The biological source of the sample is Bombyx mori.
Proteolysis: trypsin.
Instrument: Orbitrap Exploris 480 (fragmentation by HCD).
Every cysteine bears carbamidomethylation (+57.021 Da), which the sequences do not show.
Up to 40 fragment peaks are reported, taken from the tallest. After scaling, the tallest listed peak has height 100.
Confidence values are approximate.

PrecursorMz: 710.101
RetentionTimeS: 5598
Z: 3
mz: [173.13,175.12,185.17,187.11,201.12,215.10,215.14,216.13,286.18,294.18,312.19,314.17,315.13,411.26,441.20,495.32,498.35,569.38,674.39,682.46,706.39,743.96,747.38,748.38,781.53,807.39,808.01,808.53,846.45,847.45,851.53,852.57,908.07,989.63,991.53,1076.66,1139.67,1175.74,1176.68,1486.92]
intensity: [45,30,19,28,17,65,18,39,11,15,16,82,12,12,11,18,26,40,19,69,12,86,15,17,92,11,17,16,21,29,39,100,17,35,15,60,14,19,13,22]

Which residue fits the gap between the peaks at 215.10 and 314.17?
The two peaks differ by 99.07; this matches valine (V), residue mass 99.07.

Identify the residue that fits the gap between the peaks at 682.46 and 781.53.
Observed 99.07, residue mass 99.07, matched to valine (V).

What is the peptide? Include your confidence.
VDVISKPTLVSHAVIAPILR (confidence 99%)

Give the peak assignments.
175.12 (y1 +R), 569.38 (y5), 682.46 (y6 +I), 781.53 (y7 +V), 852.57 (y8 +A), 989.63 (y9 +H), 495.32 (y9^2), 1076.66 (y10 +S), 1175.74 (y11 +V), 1486.92 (y14 +PTL), 743.96 (y14^2), 808.01 (y15^2 +K), 851.53 (y16^2 +S), 908.07 (y17^2 +I), 215.10 (b2 +VD), 314.17 (b3 +V), 1139.67 (b11), 674.39 (b13^2 +HA), 187.11 (a2), 286.18 (a3), 173.13 (internal IS-28), 201.12 (internal IS), 215.14 (internal TL), 216.13 (internal SK), 294.18 (internal PTL-18), 312.19 (internal PTL), 411.26 (internal PTLV)

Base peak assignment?
m/z: 852.57 | Ion: y8 | Description: the last 8 residues (AVIAPILR), charge 1+

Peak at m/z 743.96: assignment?
What appears at m/z 743.96 is y14^2, namely the last 14 residues (PTLVSHAVIAPILR), charge 2+.

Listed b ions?
b2, b3, b11 and b13.

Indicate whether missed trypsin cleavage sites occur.
Count: 0.